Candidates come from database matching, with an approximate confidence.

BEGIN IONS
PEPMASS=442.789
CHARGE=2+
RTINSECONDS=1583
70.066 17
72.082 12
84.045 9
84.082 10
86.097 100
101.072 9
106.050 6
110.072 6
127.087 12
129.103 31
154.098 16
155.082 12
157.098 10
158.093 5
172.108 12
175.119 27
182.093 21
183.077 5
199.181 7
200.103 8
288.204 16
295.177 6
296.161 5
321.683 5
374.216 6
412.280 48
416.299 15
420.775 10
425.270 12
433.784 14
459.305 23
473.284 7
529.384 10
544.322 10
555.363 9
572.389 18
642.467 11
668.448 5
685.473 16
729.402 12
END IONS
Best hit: QALIK[Carbamyl]LR
Probability: 90%
Mods: carbamylation on K5
Bonds covered: 5 of 6
Species: Candidatus Nitrospira
Observed mass: 883.563 Da
Order taken from the database: Q1-A2
Peak labels: 84.045 immonium Q-NH3, 86.097 immonium L/I, 101.072 a1, 158.093 y1-NH3, 172.108 a2, 175.119 y1, 182.093 b2-H2O, 183.077 b2-NH3, 200.103 b2, 288.204 y2, 295.177 b3-H2O, 296.161 b3-NH3, 433.784 prec-H2O++, 459.305 y3, 555.363 y4-NH3, 572.389 y4, 668.448 y5-NH3, 685.473 y5

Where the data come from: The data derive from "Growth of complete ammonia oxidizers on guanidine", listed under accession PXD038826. Species sampled: Candidatus Nitrospira inopinata. Cells lysed in urea/thiourea, reduced with DTT, alkylated with iodoacetamide, trypsin digested, desalted on C18 ZipTips; nanoLC-MS on Q Exactive HF, Orbitrap MS 350-1550 m/z at 120,000 resolution. The protein sample was treated with trypsin for digestion. Spectra were recorded on Q Exactive HF using HCD fragmentation.